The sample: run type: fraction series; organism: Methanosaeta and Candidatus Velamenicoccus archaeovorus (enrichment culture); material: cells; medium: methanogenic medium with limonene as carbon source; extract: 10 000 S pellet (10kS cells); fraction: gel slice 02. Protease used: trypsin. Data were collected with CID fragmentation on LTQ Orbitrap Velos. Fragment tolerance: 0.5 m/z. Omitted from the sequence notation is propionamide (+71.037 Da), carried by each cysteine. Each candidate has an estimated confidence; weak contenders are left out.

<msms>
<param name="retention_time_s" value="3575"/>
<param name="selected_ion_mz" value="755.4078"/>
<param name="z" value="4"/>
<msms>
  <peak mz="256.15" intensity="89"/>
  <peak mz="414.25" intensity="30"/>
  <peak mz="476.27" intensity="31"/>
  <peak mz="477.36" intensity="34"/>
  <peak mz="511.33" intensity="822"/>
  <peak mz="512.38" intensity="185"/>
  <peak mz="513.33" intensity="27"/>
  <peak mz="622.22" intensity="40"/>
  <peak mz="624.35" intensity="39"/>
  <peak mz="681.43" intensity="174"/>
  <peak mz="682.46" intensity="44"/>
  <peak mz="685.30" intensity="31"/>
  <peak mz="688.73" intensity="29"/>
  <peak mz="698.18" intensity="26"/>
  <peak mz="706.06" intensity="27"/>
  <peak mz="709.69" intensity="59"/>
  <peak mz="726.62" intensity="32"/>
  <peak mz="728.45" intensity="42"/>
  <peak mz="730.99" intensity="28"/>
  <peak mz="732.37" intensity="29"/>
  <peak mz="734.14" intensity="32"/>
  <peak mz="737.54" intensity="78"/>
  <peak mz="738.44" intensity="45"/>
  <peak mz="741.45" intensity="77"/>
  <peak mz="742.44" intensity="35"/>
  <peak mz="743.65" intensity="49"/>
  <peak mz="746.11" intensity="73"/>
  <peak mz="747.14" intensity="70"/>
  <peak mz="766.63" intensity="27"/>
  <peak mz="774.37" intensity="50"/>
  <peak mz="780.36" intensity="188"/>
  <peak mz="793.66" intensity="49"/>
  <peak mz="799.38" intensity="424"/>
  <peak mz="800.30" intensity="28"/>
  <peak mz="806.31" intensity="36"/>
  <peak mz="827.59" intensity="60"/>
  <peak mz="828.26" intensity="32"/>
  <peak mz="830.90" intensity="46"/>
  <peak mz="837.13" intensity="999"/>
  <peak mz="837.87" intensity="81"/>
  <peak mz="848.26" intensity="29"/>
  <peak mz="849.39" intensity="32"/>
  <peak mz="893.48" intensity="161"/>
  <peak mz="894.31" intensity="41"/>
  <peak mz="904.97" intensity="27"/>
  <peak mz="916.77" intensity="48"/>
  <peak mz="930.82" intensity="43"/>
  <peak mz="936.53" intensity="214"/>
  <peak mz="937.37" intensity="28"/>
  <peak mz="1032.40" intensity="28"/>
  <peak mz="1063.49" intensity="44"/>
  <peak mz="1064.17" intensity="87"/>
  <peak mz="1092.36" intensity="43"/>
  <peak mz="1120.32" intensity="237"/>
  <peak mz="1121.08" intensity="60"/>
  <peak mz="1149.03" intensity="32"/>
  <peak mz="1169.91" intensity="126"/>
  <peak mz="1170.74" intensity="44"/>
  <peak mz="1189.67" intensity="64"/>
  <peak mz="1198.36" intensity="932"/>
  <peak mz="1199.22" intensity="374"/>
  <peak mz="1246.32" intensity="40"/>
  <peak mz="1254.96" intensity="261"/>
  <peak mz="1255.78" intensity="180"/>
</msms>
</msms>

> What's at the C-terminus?
R = arginine.

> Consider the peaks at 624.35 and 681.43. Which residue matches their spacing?
gap=57.08; residue=glycine (G); residue mass=57.02

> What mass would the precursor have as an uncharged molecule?
3017.602 Da; that is (m/z − 1.00728) times 4.

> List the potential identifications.
VLQGERPLANDNTELGRFDLVGIPAAPR
Confidence: high, 99%

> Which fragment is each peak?
- 256.15: y5++
- 414.25: y4+
- 511.33: y5+
- 512.38: y5+ 13C
- 624.35: y6+
- 681.43: y7+
- 682.46: y7+ 13C
- 780.36: b7+ or y8+
- 799.38: b22+++
- 837.13: b23+++
- 893.48: y9+ or b8+
- 936.53: a9+
- 1120.32: y21++ or b20++
- 1169.91: b21++
- 1198.36: b22++
- 1254.96: b23++

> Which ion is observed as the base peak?
At m/z 837.13 the ion is b23+++, which denotes the first 23 residues (VLQGERPLANDNTELGRFDLVGI), charge 3+.

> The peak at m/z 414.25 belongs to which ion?
m/z 414.25 is y4+: the last 4 residues (AAPR), charge 1+.

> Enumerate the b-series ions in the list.
b21, b22 and b23.

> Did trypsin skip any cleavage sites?
Missed cleavage count: 1; located after R17.